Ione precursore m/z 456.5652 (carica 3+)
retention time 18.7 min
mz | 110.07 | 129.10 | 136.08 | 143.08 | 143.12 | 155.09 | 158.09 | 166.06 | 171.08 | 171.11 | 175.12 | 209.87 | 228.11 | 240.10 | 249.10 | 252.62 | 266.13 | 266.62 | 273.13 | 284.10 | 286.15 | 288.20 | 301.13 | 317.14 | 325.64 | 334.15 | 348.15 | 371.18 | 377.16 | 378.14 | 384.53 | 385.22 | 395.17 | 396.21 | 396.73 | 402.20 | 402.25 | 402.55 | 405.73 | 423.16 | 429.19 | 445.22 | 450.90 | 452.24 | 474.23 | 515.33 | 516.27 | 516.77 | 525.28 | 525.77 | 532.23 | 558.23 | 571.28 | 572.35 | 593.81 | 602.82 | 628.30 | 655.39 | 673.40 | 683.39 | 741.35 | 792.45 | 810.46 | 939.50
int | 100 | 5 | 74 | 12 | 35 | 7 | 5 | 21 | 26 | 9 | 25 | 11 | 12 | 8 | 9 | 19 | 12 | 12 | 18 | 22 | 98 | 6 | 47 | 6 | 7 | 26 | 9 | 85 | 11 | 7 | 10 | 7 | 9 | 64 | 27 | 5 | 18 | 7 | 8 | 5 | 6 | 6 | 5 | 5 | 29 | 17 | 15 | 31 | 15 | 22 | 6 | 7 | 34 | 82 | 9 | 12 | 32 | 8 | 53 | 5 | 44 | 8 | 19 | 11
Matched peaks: {"110.07": "imm. H", "136.08": "imm. Y", "143.12": "internal GL-CO", "158.09": "y1-NH3", "171.11": "internal GL", "175.12": "y1", "266.13": "internal HQ", "273.13": "a2", "288.20": "y2", "301.13": "b2", "348.15": "b5++", "377.16": "internal HQE-H2O", "385.22": "y3-NH3", "395.17": "internal HQE", "396.73": "y7-H2O++", "402.25": "y3", "405.73": "y7++", "429.19": "b3", "450.90": "parent-NH3+++", "515.33": "y4", "525.28": "y9-H2O++", "525.77": "y9-NH3++", "532.23": "b9-NH3++", "558.23": "b4", "572.35": "y5", "593.81": "y10-H2O++", "602.82": "y10++", "655.39": "y6-H2O", "673.40": "y6", "792.45": "y7-H2O", "810.46": "y7", "939.50": "y8"}
Match: YHQEHTGLNLR (confidence 99%)
Elemental formula: C59H90N20O18
Error: -0.3 ppm
Share of listed intensity explained: 51%
Bonds covered: 10 of 10

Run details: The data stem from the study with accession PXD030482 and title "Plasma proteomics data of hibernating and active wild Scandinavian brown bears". Taxon: Ursus arctos arctos. Experimental condition: material: blood plasma (EDTA); extract: 50K MWCO filter permeate. The proteins underwent trypsin digestion. Fragment spectra were generated by HCD and measured on Q Exactive HF.